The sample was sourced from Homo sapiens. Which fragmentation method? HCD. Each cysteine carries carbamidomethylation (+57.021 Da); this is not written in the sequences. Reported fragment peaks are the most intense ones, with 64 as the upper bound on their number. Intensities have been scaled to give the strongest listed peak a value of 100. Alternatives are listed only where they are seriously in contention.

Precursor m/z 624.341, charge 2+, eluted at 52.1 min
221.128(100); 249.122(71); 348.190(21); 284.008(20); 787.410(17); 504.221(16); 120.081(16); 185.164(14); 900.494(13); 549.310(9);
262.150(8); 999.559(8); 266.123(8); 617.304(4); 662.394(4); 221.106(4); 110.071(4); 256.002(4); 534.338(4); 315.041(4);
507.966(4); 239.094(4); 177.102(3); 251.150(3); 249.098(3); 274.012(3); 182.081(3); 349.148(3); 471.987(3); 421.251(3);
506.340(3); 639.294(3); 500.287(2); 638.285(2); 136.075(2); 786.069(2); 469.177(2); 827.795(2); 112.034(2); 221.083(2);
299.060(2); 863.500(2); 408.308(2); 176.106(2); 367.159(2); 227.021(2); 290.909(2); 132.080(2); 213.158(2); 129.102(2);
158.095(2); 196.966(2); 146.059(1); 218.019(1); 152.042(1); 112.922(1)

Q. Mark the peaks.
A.
182.081 y1
367.159 y3
504.221 y4
617.304 y5
787.410 y7
900.494 y8
999.559 y9
500.287 y9²⁺
249.122 b2
348.190 b3
349.148 y3-H2O
863.500 b8-H2O
221.128 a2
185.164 VL-CO internal
213.158 VL internal
251.150 LH internal
266.123 HQ internal
110.071 imm(H)
120.081 imm(F)
136.075 imm(Y)

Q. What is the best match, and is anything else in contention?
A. TFVLGLLHQGY (0.99)

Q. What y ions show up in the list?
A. y1, y3, y4, y5, y7, y8 and y9.

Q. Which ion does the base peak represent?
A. The ion at m/z 221.128 is a2, corresponding to the first 2 residues (TF), charge 1+, minus CO.

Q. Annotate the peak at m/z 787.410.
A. The m/z 787.410 peak is y7, meaning the last 7 residues (GLLHQGY), charge 1+.